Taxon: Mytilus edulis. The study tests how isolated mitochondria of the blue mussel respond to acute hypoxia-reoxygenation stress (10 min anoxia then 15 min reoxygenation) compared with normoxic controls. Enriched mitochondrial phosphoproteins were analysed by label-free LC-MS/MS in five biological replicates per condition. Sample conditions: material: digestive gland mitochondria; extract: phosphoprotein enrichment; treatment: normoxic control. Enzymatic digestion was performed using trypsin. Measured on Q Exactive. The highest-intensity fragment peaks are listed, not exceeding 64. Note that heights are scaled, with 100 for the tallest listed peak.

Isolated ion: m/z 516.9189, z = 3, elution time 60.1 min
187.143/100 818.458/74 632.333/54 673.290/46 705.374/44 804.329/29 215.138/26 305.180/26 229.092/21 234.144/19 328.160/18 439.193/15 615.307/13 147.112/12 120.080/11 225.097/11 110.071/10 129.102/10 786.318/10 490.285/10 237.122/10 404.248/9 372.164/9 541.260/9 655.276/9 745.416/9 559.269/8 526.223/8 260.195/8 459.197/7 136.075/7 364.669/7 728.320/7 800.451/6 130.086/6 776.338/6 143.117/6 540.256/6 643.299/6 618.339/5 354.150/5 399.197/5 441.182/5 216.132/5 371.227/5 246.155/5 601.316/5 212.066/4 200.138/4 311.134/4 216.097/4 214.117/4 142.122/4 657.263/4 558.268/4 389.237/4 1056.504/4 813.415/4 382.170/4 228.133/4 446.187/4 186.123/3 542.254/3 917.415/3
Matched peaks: 147.11 y1 +K | 234.14 y2 +S | 305.18 y3 +A | 404.25 y4 +V | 632.33 y6 +NN | 745.42 y7 +I | 372.16 b3 +FSH | 459.20 b4 +S | 558.27 b5 +V | 673.29 b6 +D | 804.33 b7 +M | 917.42 b8 +I | 129.10 y1-H2O | 130.09 y1-NH3 | 216.13 y2-H2O | 615.31 y6-NH3 | 441.18 b4-H2O | 540.26 b5-H2O | 655.28 b6-H2O | 786.32 b7-H2O | 776.34 a7 | 328.16 internal NNV | 399.20 internal NNVA | 439.19 internal HSVD | 110.07 Imm-H | 120.08 Imm-F
Best candidate: FSHSVDMINNVASK
Confidence: 0.99
Modifications: none
Molecular formula: C66H105N19O22S
Monoisotopic mass: 1547.7402 Da
Mass error: -3.5 ppm
Bonds covered: 10 of 13
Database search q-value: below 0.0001
Organism: Mytilus edulis
Precursor neutral mass: 1547.735 Da